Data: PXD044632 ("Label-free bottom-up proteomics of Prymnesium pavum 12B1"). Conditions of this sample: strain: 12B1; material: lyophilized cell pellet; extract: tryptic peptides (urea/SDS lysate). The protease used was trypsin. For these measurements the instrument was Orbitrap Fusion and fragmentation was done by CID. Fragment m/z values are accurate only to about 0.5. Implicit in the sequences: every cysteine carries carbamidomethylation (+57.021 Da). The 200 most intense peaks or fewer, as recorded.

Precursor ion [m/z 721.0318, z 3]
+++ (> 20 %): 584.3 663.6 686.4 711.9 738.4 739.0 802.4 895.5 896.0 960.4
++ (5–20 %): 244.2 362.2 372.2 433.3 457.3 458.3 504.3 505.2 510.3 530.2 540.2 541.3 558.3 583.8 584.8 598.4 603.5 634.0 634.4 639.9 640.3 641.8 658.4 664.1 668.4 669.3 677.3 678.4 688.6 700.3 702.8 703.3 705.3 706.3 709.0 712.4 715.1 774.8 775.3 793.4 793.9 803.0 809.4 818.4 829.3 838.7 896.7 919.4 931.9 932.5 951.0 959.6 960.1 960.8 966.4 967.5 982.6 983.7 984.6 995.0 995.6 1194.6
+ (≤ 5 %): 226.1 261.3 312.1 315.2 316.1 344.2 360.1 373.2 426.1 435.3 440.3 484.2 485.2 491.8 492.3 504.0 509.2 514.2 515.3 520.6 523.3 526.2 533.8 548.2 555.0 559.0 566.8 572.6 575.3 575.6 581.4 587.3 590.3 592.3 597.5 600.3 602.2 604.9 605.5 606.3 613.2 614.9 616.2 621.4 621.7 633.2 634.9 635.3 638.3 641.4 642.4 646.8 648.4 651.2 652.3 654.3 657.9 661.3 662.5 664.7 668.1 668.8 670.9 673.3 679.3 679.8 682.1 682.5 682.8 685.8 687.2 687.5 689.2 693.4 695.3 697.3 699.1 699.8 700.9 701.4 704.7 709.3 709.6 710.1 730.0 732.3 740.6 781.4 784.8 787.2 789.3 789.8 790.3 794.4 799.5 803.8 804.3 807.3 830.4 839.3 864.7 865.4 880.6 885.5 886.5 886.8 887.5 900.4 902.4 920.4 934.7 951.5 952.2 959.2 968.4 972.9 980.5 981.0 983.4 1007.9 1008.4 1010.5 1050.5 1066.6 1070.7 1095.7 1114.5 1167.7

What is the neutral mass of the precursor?
2160.074 Da; that is (m/z − 1.00728) times 3.

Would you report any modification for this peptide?
The answer is no.

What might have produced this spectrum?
{"TAAQWQPQALVSANGGAPTHR": 0.99}

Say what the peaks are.
895.5 y17^2, 738.4 y15^2, 802.4 y16^2, 686.4 b6, 372.2 b4, 995.0 y19^2, 558.3 b5, 664.1 y19^3, 510.3 y4, 959.6 y18^2, 641.8 b12^2, 244.2 b3, 809.4 y8, 373.2 b4+i, 638.3 y6, 1066.6 y11, 687.2 b6+i, 1095.7 b10

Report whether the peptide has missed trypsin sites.
Zero missed sites.

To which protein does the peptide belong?
Uncharacterized protein (AB1Y20_014378, A0AB34IGV5), residues 631 to 651.

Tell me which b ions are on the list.
b3, b4, b5, b6, b10 and b12.